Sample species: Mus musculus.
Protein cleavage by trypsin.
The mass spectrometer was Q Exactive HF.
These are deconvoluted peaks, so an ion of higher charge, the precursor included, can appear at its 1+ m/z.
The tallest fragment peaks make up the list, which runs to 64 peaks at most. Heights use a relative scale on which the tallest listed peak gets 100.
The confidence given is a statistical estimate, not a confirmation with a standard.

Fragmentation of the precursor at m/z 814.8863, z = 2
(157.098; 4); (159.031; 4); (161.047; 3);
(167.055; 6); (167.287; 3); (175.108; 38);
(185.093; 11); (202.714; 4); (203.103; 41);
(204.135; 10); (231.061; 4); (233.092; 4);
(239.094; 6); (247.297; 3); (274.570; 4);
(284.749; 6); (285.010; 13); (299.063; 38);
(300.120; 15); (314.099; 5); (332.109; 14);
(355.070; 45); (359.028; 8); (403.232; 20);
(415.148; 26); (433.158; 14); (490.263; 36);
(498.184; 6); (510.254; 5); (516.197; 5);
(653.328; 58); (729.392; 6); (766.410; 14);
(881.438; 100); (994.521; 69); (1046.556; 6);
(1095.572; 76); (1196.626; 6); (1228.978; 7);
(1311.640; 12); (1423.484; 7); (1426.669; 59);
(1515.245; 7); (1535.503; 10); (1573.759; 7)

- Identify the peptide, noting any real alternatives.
  #1 TTDDTTIDIYSAQGK (confidence 99%)

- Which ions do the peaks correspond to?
  y2 204.135, y4 403.232, y5 490.263, y6 653.328, y7 766.410, y8 881.438, y9 994.521, y10 1095.572, y11 1196.626, y12 1311.640, y13 1426.669, b2 203.103, b4 433.158, b2-H2O 185.093, b3-H2O 300.120, b4-H2O 415.148, b5-H2O 516.197, a2 175.108, int DD 231.061, int TDD-H2O 314.099, int TDD 332.109

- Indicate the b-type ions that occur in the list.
  b2 and b4.

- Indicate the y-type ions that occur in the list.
  y2, y4, y5, y6, y7, y8, y9, y10, y11, y12 and y13.

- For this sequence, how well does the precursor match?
  From the calculated m/z, 814.8861, an error of +0.2 ppm follows.

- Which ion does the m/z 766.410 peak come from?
  Assignment for m/z 766.410: y7, i.e. the last 7 residues (IYSAQGK), charge 1+.